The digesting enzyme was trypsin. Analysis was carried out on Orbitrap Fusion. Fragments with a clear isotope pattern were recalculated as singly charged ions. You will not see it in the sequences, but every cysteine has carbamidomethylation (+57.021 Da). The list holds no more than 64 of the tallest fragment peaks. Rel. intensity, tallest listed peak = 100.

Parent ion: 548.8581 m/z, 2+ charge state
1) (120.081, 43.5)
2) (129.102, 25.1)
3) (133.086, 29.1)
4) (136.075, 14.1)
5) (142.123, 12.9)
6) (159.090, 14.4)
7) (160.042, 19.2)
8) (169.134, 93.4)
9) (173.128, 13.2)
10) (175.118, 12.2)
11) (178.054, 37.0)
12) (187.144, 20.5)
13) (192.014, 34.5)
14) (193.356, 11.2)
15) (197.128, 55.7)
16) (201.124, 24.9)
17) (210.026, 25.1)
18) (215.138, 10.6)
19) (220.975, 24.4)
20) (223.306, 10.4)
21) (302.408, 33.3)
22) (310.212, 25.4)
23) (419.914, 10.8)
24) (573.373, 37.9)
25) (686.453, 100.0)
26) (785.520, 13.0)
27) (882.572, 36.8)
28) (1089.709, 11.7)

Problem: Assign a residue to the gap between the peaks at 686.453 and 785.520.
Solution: Observed difference: 99.067. Matching residue: valine (V). Residue mass: 99.068.

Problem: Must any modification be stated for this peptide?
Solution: Modifications to report: none.

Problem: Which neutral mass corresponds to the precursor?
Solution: In daltons, 1095.702, from (m/z − 1.00728) × 2.

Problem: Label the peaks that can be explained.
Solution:
175.118	y1 +R
573.373	y5
686.453	y6 +L
785.520	y7 +V
882.572	y8 +P
215.138	b2 +LT
197.128	b2-H2O
187.144	a2
310.212	internal PVL

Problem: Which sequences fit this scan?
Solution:
#1 LTPVLLLTAR: 99%

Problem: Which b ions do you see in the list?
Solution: b2.

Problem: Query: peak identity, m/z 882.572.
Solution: That's y8 at m/z 882.572, in other words the last 8 residues (PVLLLTAR), charge 1+.

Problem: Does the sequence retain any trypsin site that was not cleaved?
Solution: None.